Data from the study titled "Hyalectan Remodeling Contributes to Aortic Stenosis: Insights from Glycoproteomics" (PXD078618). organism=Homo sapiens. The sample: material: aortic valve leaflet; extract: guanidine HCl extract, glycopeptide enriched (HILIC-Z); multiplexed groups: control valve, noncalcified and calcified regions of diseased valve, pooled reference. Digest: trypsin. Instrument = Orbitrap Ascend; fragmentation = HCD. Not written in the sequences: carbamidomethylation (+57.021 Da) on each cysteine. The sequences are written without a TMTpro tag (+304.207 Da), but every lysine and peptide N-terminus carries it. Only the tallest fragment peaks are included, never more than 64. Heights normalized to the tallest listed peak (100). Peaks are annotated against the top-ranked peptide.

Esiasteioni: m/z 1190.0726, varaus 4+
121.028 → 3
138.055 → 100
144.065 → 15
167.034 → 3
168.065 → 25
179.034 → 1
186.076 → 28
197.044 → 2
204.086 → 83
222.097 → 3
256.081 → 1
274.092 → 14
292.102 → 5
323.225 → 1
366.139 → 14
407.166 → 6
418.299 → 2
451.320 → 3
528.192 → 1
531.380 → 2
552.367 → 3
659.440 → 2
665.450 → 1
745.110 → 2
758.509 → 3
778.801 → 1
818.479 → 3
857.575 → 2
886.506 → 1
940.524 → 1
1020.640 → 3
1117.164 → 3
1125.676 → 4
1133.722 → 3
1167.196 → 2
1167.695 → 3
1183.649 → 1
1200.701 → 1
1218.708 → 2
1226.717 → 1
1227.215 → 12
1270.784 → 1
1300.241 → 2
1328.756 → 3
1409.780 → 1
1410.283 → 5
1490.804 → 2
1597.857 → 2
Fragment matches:
451.320 y1
552.367 y2
665.450 y3
418.299 b1
531.380 b2
659.440 b3
758.509 b4
857.575 b5
1020.640 b6
1133.722 b7
1270.784 b8
138.055 ox HexNAc fragment
144.065 ox HexNAc fragment
168.065 ox HexNAc-2H2O
186.076 ox HexNAc-H2O
204.086 ox HexNAc
274.092 ox NeuAc-H2O
292.102 ox NeuAc
366.139 ox HexHexNAc
528.192 ox Hex2HexNAc
818.479 Y1(3+)
1125.676 Y0(2+)
1227.215 Y1(2+)
1300.241 Y1+Fuc(2+)
1328.756 Y2(2+)
1409.780 Y3(2+)
1490.804 Y4(2+)
Interpretation: LLQVVYLHSNN(+2506.92)ITK, very likely, 90%
Modified residues: an N-glycan of composition HexNAc7Hex4Fuc1NeuAc1 on N11; Calculated monoisotopic mass: 4756.2595 Da; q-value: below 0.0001; From protein: Biglycan (BGN, P21810); Protein's organism: Homo sapiens; Order not shown by the fragments: S9-N11